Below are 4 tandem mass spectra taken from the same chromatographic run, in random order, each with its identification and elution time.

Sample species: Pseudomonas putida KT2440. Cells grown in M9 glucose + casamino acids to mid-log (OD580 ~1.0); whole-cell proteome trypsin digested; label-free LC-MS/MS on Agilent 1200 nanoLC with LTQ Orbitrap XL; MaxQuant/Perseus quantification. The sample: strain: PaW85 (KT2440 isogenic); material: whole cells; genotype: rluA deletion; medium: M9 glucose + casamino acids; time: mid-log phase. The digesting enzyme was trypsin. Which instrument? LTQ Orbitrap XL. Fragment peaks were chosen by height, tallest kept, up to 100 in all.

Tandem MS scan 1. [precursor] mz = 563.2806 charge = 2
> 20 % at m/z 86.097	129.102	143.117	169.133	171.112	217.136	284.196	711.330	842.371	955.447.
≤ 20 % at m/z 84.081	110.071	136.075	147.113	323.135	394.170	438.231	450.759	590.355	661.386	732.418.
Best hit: AVLMGTDSFGK
Assignment confidence: 0.90
Labelled peaks: 84.081 -> Imm-K-NH3 | 86.097 -> Imm-L/I | 129.102 -> y1-H2O | 143.117 -> a2 | 147.113 -> y1 | 171.112 -> b2 | 284.196 -> b3 | 438.231 -> y4 | 711.330 -> y7 | 842.371 -> y8 | 955.447 -> y9
RT: 114.0 min

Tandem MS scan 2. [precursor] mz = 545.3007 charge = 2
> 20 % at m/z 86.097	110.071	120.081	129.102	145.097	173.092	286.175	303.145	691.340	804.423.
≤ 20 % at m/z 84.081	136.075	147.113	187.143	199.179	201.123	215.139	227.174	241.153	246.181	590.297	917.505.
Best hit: TALLTTSVHF
Assignment confidence: 0.99
Labelled peaks: 86.097 -> Imm-L/I | 110.071 -> Imm-H | 120.081 -> Imm-F | 145.097 -> a2 | 173.092 -> b2 | 187.143 -> internal LT-CO | 199.179 -> internal LL-CO | 215.139 -> internal LT | 227.174 -> internal LL | 286.175 -> b3 | 303.145 -> y2 | 590.297 -> y5 | 691.340 -> y6 | 804.423 -> y7 | 917.505 -> y8
RT: 159.9 min

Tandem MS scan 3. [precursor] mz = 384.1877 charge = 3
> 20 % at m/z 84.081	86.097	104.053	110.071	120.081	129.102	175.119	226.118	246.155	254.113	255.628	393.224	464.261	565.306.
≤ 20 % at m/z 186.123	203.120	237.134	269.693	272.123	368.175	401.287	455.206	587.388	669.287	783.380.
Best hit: MVHSMTAFAR
Assignment confidence: 0.99
Labelled peaks: 104.053 -> Imm-M | 110.071 -> Imm-H | 120.081 -> Imm-F | 175.119 -> y1 | 203.120 -> a2 | 237.134 -> internal VH | 246.155 -> y2 | 368.175 -> b3 | 393.224 -> y3 | 455.206 -> b4 | 464.261 -> y4 | 565.306 -> y5 | 669.287 -> b6-H2O | 783.380 -> y7
RT: 78.1 min

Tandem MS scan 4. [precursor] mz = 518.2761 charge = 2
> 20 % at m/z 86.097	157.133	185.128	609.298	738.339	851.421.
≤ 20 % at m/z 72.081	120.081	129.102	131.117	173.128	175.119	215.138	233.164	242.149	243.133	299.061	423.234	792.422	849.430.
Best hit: ALIEGEFTR
Assignment confidence: 0.99
Labelled peaks: 86.097 -> Imm-L/I | 120.081 -> Imm-F | 157.133 -> a2 | 175.119 -> y1 | 185.128 -> b2 | 215.138 -> internal IE-CO | 243.133 -> internal IE | 423.234 -> y3 | 609.298 -> y5 | 738.339 -> y6 | 851.421 -> y7
RT: 112.0 min